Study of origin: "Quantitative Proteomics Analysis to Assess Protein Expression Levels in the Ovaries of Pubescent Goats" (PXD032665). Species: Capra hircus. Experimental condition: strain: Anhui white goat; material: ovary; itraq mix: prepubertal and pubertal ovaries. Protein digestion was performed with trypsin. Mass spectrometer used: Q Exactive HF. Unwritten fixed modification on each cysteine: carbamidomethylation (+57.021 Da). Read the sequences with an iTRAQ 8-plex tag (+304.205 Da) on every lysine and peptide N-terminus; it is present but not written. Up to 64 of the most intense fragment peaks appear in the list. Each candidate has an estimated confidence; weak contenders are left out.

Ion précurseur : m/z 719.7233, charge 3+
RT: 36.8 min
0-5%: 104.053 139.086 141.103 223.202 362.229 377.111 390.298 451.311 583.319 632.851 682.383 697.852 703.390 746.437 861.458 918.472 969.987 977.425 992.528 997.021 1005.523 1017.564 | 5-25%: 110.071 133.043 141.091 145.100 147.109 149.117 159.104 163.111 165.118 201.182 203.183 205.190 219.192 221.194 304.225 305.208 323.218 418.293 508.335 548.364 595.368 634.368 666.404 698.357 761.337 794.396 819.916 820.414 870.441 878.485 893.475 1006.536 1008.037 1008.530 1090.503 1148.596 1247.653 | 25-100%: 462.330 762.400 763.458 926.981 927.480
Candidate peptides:
1. LTDCVVMRDPNTK (prob. 0.99)
Modified residues: only the fixed ones
Bond coverage: 10 of 12
Measured neutral mass: 2156.148 Da
Cleavage: one end was not made by the enzyme
Explained peaks: imm. M at 104.053; imm. C(cam) at 133.043; internal TDC at 377.111; a1 at 390.298; b1 at 418.293; y1 at 451.311; y7^2 at 583.319; y8^2 at 632.851; b3 at 634.368; y3 at 666.404; y9^2 at 682.383; b9^2 at 697.852; b9^2+i at 698.357; y4-NH3 at 746.437; y10^2 at 762.400; y4 at 763.458; b4 at 794.396; y11^2 at 819.916; y11^2+i at 820.414; y5-NH3 at 861.458; y12^2 at 870.441; y5 at 878.485; b5 at 893.475; b6 at 992.528; y6-NH3 at 1017.564; y7-NH3 at 1148.596; y8-NH3 at 1247.653